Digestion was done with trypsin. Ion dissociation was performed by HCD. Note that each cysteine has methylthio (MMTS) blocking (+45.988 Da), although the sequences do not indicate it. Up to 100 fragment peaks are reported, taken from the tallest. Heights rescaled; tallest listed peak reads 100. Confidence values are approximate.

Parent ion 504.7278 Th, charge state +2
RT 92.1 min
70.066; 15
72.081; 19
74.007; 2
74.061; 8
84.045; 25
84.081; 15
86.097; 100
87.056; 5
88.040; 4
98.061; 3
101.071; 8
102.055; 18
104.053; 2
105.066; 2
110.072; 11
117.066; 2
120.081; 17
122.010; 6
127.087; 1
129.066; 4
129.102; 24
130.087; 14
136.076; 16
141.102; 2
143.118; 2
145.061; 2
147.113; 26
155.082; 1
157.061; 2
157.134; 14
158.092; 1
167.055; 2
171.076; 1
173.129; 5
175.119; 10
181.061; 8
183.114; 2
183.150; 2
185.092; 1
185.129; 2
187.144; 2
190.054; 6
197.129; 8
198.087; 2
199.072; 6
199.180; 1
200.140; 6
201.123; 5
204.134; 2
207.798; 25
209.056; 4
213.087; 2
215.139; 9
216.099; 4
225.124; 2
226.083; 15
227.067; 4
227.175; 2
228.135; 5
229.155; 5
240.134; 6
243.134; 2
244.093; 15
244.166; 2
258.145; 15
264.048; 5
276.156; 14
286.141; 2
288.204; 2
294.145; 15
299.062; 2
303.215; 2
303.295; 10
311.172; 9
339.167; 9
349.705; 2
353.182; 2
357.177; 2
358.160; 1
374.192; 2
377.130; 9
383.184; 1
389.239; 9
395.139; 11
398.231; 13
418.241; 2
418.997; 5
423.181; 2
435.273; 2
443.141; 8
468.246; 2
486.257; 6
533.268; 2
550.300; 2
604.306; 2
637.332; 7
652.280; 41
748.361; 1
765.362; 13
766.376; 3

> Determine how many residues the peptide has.
Length: 8 residues.

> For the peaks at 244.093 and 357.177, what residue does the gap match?
A residue mass of 113.084, that of leucine or isoleucine (L/I), matches the observed gap of 113.084.

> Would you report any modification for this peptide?
The answer is no.

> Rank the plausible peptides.
1. ENLCNLEK: 0.95

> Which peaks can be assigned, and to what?
147.113 -> y1; 276.156 -> y2; 389.239 -> y3; 652.280 -> y5; 765.362 -> y6; 383.184 -> y6^2+; 244.093 -> b2; 357.177 -> b3; 129.102 -> y1-H2O; 130.087 -> y1-NH3; 258.145 -> y2-H2O; 486.257 -> y4-NH3; 226.083 -> b2-H2O; 227.067 -> b2-NH3; 339.167 -> b3-H2O; 102.055 -> a1; 216.099 -> a2; 377.130 -> int. NLC; 84.045 -> imm(E-H2O); 84.081 -> imm(K-NH3); 86.097 -> imm(L/I); 87.056 -> imm(N)

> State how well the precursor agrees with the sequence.
The error is -0.6 ppm, given a calculated m/z of 504.7281.

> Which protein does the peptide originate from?
Pleckstrin homology-like domain family B member 2 (Phldb2, Q8K1N2), residues 798 to 805.

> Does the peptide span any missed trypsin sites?
None.

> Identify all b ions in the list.
b2 and b3.